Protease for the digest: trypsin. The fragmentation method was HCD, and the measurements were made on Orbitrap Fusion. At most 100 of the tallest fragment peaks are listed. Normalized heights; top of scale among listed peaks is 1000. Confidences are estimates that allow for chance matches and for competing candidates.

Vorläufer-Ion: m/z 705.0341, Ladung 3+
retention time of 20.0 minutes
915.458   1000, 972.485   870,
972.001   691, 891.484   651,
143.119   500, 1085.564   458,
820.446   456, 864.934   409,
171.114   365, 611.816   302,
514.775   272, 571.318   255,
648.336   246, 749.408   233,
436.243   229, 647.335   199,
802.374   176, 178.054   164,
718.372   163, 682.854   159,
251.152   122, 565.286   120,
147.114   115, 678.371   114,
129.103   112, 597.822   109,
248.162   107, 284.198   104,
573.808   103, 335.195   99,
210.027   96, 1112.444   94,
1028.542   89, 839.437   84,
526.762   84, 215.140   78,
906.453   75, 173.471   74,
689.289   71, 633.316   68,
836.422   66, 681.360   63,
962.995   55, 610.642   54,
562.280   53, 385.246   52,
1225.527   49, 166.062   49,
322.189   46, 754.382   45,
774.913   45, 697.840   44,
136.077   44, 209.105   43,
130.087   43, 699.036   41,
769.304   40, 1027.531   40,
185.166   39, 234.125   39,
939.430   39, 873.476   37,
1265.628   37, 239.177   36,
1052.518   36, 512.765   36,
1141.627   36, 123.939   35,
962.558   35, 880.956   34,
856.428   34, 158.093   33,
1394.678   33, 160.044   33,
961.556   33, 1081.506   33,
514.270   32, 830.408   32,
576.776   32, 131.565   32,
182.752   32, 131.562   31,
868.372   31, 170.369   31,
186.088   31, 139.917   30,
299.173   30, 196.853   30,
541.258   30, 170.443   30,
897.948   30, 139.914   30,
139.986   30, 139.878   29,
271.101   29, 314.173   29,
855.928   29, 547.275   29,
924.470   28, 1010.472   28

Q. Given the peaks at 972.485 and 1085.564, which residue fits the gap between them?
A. They sit 113.079 apart, and that matches leucine or isoleucine (L/I) (residue mass 113.084).

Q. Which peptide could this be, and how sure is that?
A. AVITGGDRSDIHAAALETSTK
Confidence: confident, 99%
Alternative assignments: n/a

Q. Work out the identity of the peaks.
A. 147.114 y1, 248.162 y2, 335.195 y3, 436.243 y4, 565.286 y5, 678.371 y6, 749.408 y7, 820.446 y8, 891.484 y9, 1028.542 y10, 514.775 y10 2+, 1141.627 y11, 571.318 y11 2+, 836.422 y16 2+, 864.934 y17 2+, 915.458 y18 2+, 610.642 y18 3+, 972.001 y19 2+, 648.336 y19 3+, 681.360 y20 3+, 171.114 b2, 284.198 b3, 385.246 b4, 972.485 b10, 1085.564 b11, 611.816 b12 2+, 647.335 b13 2+, 682.854 b14 2+, 718.372 b15 2+, 774.913 b16 2+, 839.437 b17 2+, 129.103 y1-H2O, 130.087 y1-NH3, 547.275 y5-H2O, 873.476 y9-H2O, 855.928 y17-H2O 2+, 856.428 y17-NH3 2+, 906.453 y18-H2O 2+, 962.995 y19-H2O 2+, 880.956 b18-H2O 2+, 924.470 b19-H2O 2+, 143.119 a2, 699.036 precursor-H2O 3+, 209.105 internal HA, 215.140 internal IT, 251.152 internal IH, 314.173 internal ALE, 322.189 internal IHA
Further peaks fit a co-eluting peptide: NALDEVNDDYDK, 2+, precursor 705.80. Ions: 186.088 b2, 299.173 b3, 769.304 y6, 868.372 y7, 1112.444 y9, 1225.527 y10